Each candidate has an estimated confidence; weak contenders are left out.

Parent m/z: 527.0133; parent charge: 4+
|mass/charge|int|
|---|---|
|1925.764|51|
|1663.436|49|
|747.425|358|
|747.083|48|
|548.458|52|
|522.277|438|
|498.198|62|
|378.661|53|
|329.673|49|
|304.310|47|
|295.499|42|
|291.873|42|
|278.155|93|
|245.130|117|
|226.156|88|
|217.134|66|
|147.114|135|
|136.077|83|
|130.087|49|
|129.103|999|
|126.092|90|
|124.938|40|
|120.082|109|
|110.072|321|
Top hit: KYSTS[Phospho]HLDAFKPKPFMK (unlikely); KYS[Phospho]TSHLDAFKPKPFMK (unlikely); KY[Phospho]STSHLDAFKPKPFMK (unlikely); KYST[Phospho]SHLDAFKPKPFMK (unlikely)
The doubt is over which residue is modified.
From protein: Uncharacterized protein (A0A913XAP5)
Protein positions: 870-886
Marked peaks for the leading candidate:
- imm H, 110.072
- imm F, 120.082
- y1-H2O, 129.103
- y1-NH3, 130.087
- imm Y, 136.077
- y1, 147.114
- int. PF-CO, 217.134
- int. KP, 226.156
- int. PF, 245.130
- y2, 278.155
- b8-NH3^2+, 498.198
- y4, 522.277
- y6, 747.425

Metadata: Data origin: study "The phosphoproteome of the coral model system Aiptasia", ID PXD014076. The sample was obtained from Exaiptasia diaphana. Urea lysis, FASP trypsin/Lys-C digestion, high pH reversed-phase fractionation, TiO2 phosphopeptide enrichment, nanoLC on C18 with Q Exactive HF (DDA) or Orbitrap Fusion Lumos (DIA). Recorded for this sample: material: whole anemones; extract: TiO2 phosphopeptide enrichment after high pH fractionation. The protease here was trypsin. Peaks come from MaxQuant's processed lists, in which most multiply charged fragments are given as 1+.